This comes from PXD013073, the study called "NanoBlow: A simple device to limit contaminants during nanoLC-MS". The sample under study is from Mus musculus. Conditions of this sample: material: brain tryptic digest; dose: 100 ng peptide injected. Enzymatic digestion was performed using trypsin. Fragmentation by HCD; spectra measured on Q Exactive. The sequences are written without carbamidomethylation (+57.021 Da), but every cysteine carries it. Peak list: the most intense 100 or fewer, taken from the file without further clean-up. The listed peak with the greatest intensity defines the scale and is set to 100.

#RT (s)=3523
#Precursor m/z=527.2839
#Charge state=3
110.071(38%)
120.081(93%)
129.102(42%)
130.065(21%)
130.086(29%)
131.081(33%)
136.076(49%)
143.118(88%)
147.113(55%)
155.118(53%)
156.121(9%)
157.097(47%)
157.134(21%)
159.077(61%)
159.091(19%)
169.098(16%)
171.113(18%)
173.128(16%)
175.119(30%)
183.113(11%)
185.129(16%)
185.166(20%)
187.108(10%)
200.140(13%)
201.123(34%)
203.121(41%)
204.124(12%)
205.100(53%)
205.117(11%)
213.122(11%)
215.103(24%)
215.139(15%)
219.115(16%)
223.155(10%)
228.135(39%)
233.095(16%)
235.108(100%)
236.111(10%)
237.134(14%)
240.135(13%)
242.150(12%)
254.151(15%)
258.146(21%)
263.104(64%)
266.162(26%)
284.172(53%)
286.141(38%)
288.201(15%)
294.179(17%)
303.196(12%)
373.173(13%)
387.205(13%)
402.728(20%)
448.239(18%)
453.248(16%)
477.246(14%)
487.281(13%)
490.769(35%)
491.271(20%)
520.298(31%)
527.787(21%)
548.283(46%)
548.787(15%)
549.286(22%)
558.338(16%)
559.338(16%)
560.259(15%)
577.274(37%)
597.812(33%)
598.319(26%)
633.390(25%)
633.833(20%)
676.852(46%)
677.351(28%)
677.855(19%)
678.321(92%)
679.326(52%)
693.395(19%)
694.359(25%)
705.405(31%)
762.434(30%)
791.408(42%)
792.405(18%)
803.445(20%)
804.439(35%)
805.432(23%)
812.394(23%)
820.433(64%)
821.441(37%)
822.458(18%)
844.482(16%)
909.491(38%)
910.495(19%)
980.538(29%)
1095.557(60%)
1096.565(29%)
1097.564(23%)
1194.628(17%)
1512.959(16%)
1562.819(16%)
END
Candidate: GGLSAVDAFEIHVHK, probability 99%
Modifications: none
Matched intensity: 35%
Cleavages seen: 8 of 14
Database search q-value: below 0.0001
Precursor neutral mass: 1578.830 Da
Residues the ladder does not order: G1-L3, S4-A5, F9-I11, H12-V13
Ion assignments: 110.07 = imm. H, 120.08 = imm. F, 129.10 = y1-H2O, 130.09 = y1-NH3, 147.11 = y1, 200.14 = a3, 228.14 = b3, 240.14 = internal GLS-H2O, 258.15 = internal GLS, 266.16 = y2-H2O, 284.17 = y2, 286.14 = internal AVD, 373.17 = internal SAVD, 487.28 = internal IHVH, 490.77 = y8²⁺, 491.27 = y8²⁺ M+1, 520.30 = y4, 548.28 = y9²⁺, 548.79 = y9²⁺ M+1, 597.81 = y10²⁺, 598.32 = y10²⁺ M+1, 676.85 = y12²⁺, 677.35 = y12²⁺ M+1, 677.86 = y12²⁺ M+2, 909.49 = y7, 910.50 = y7 M+1, 980.54 = y8, 1095.56 = y9, 1096.57 = y9 M+1, 1097.56 = y9 M+2, 1194.63 = y10